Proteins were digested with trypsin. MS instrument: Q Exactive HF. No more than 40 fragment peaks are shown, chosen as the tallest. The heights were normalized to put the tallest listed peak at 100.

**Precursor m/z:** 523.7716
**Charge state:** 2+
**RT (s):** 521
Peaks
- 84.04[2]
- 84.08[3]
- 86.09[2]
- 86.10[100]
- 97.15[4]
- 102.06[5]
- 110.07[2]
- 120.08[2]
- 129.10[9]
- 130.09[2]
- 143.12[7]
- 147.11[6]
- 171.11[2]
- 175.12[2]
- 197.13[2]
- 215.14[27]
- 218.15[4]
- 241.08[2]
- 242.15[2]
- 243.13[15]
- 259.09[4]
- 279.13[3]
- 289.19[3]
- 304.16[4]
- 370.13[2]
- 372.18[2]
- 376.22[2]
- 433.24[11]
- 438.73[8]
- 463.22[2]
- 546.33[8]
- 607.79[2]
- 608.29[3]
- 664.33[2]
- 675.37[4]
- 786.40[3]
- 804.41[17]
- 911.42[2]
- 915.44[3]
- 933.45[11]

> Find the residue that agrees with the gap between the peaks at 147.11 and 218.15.
The match is alanine (A): gap 71.04, residue mass 71.04.

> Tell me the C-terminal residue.
Lysine (K).

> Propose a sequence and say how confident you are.
#1 IEEELGSAAK	99%

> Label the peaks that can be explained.
84.04 [immonium E-H2O], 84.08 [immonium K-NH3], 86.10 [immonium L/I], 102.06 [immonium E], 129.10 [y1-H2O], 130.09 [y1-NH3], 143.12 [internal LG-CO], 147.11 [y1], 171.11 [internal LG], 215.14 [a2], 218.15 [y2], 241.08 [internal EE-H2O], 243.13 [b2], 259.09 [internal EE], 289.19 [y3], 372.18 [b3], 376.22 [y4], 433.24 [y5], 546.33 [y6], 675.37 [y7], 786.40 [y8-H2O], 804.41 [y8], 915.44 [y9-H2O], 933.45 [y9]

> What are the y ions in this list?
y1, y2, y3, y4, y5, y6, y7, y8 and y9.

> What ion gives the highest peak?
m/z 86.10 is due to immonium L/I, that is, the immonium ion of leucine or isoleucine.

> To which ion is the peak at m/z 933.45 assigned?
Assignment for m/z 933.45: y9, i.e. the last 9 residues (EEELGSAAK), charge 1+.